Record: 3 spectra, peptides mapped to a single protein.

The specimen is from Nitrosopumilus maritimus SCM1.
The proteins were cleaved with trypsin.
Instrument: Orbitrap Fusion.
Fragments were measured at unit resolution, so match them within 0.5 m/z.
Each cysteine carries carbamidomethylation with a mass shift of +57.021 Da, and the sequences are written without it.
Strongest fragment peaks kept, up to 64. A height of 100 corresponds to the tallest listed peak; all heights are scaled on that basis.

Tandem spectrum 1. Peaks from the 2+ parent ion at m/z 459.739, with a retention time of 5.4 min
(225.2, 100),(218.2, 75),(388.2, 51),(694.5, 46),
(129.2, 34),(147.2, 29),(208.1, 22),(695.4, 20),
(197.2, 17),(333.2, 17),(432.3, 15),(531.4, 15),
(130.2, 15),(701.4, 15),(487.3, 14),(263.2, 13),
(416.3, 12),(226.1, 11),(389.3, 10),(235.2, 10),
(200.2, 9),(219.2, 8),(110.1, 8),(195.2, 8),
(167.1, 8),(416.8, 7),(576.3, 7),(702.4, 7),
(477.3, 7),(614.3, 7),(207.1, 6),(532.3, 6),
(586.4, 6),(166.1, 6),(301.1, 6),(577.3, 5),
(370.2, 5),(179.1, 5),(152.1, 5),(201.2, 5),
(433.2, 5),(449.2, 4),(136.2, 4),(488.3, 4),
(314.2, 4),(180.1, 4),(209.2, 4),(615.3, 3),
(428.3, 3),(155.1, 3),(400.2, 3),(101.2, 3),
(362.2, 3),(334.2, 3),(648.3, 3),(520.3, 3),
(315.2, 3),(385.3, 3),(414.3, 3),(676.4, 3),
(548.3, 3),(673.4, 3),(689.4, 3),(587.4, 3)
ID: SHYVVDAK - 99%
Fragment matches: y1 at 147.2 | y2 at 218.2 | y3 at 333.2 | y4 at 432.3 | y5 at 531.4 | y6 at 694.5 | y7++ at 416.3 | b2 at 225.2 | b3 at 388.2 | b4 at 487.3 | b5 at 586.4 | b6 at 701.4 | y1-H2O at 129.2 | y2-H2O at 200.2 | y4-H2O at 414.3 | y6-H2O at 676.4 | b2-H2O at 207.1 | b3-H2O at 370.2 | a2 at 197.2 | a6 at 673.4 | imm. H at 110.1 | imm. Y at 136.2 | b3 M+1 at 389.3 | y4 M+1 at 433.2 | b4 M+1 at 488.3 | y5 M+1 at 532.3 | b5 M+1 at 587.4 | y6 M+1 at 695.4 | b6 M+1 at 702.4

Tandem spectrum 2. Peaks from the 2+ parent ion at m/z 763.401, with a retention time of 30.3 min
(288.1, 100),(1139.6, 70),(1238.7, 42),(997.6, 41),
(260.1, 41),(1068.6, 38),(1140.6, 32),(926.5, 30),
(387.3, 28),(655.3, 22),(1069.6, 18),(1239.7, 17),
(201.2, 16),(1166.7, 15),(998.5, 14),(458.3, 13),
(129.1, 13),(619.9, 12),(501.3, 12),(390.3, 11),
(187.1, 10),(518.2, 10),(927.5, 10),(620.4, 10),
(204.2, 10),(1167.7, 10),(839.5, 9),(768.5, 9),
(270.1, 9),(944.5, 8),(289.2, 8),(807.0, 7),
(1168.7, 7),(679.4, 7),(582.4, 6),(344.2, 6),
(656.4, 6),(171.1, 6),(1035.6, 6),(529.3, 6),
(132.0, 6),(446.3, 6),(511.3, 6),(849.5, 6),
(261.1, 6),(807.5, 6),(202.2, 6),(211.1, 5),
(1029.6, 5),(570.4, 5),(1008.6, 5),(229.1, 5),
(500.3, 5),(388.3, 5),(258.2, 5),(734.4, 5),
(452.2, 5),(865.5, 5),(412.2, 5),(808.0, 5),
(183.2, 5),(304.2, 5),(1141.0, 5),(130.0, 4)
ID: TWVAAASALHQWGK - 99%
Fragment matches: y2 at 204.2 | y3 at 390.3 | y4 at 518.2 | y5 at 655.3 | y6 at 768.5 | y7 at 839.5 | y8 at 926.5 | y9 at 997.6 | y10 at 1068.6 | y11 at 1139.6 | y11++ at 570.4 | y12 at 1238.7 | y12++ at 619.9 | b2 at 288.1 | b3 at 387.3 | b4 at 458.3 | b5 at 529.3 | b10 at 1008.6 | y1-H2O at 129.1 | y2-NH3 at 187.1 | y4-H2O at 500.3 | b2-H2O at 270.1 | b5-H2O at 511.3 | b6-H2O at 582.4 | a2 at 260.1 | y4-NH3 or a5 at 501.3 | b3 M+1 at 388.3 | y5 M+1 at 656.4 | y8 M+1 at 927.5 | y9 M+1 at 998.5 | y10 M+1 at 1069.6 | y11 M+1 at 1140.6 | y12 M+1 at 1239.7

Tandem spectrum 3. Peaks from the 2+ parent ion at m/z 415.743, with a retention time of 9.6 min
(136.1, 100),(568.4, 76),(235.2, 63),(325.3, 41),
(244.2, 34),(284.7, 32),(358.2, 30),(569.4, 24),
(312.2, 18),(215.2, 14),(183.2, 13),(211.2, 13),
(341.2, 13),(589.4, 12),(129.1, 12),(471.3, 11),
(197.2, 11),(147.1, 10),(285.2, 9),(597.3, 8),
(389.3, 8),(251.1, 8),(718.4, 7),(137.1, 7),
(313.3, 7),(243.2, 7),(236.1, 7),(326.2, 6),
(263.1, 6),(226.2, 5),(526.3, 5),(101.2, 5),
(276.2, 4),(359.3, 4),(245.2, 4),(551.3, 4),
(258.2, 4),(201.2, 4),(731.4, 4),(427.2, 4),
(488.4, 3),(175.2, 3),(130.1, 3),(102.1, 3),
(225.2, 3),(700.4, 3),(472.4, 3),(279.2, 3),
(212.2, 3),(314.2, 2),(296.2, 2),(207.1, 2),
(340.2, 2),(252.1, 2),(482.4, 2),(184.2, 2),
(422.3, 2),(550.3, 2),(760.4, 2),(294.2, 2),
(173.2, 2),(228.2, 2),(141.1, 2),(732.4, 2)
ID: VYPINPK - 99%
Fragment matches: y1 at 147.1 | y2 at 244.2 | y3 at 358.2 | y4 at 471.3 | y5 at 568.4 | y5++ at 284.7 | y6 at 731.4 | b2 at 263.1 | y1-H2O at 129.1 | y2-H2O at 226.2 | y3-H2O at 340.2 | y3-NH3 at 341.2 | y5-H2O at 550.3 | y5-NH3 at 551.3 | a2 at 235.2 | imm. Y at 136.1 | y3 M+1 at 359.3 | y4 M+1 at 472.4 | y5 M+1 at 569.4 | y6 M+1 at 732.4

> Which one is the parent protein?
3-hydroxypropionate--CoA ligase [ADP-forming] (Nmar_1309, A9A2G6).

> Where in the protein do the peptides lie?
SHYVVDAK (220-227), VYPINPK (287-293), TWVAAASALHQWGK (688-701).

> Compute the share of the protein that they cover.
29 of 705 amino acid residues (4%).